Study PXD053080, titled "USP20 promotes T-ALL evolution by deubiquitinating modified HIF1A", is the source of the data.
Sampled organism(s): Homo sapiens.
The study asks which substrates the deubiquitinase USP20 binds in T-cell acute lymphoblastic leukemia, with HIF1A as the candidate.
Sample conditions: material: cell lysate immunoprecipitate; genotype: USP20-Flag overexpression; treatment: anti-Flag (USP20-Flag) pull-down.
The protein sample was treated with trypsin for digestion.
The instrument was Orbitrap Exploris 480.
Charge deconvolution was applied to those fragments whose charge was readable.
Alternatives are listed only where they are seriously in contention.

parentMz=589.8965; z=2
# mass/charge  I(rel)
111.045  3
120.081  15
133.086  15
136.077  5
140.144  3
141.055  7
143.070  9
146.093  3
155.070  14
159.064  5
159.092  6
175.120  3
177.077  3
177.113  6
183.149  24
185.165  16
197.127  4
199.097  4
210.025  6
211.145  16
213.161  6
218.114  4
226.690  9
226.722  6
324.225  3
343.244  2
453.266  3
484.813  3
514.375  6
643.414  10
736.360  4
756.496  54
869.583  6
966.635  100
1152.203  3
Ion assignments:
ion	m/z
y1	175.120
y4	514.375
y5	643.414
y6	756.496
y7	869.583
y8	966.635
b2	213.161
a2	185.165
internal-IP-CO	183.149
internal-IP	211.145
Putative IDs:
1. VIPILEILLR, probability 99%
Calculated mass: 1177.7798 Da; Share of listed intensity explained: 63%; Bond coverage: 6 of 9; Taxon: Homo sapiens; Neutral mass: 1177.778 Da; Cleavage: one end was not made by the enzyme; Residues whose order the peaks leave open: V1-I2